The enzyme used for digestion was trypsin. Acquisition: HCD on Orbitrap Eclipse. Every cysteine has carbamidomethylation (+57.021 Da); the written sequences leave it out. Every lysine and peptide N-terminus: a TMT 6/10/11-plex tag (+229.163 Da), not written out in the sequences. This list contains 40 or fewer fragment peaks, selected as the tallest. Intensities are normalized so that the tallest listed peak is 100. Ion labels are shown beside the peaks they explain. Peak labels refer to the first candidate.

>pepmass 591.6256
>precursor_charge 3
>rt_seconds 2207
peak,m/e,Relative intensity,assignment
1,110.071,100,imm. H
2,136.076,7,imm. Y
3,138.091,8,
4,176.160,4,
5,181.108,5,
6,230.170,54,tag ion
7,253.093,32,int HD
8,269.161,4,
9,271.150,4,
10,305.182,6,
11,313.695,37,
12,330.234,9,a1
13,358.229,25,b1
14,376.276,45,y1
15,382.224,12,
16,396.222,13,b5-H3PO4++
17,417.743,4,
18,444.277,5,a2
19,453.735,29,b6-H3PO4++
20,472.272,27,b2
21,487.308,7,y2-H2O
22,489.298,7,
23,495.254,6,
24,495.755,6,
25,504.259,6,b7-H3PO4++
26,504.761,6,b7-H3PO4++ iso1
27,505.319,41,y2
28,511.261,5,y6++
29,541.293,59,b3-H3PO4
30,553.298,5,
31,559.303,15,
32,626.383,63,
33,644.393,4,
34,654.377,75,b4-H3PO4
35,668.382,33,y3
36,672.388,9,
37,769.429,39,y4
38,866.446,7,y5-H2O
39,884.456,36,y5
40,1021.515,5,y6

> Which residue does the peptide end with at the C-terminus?
K = lysine.

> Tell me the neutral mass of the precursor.
Applying (m/z − 1.00728) × 3 yields 1771.855 Da.

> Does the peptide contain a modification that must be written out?
Yes, the following: phosphorylation on S3.

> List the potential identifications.
QNS(ph)IHDTYEK
How sure: 0.99

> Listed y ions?
y1, y2, y3, y4, y5 and y6.

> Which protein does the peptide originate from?
Histone-arginine methyltransferase CARM1, putative (PF3D7_0811500, A0A5K1K956), residues 449 to 458.

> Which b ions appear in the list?
b1 and b2.

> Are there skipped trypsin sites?
None were missed.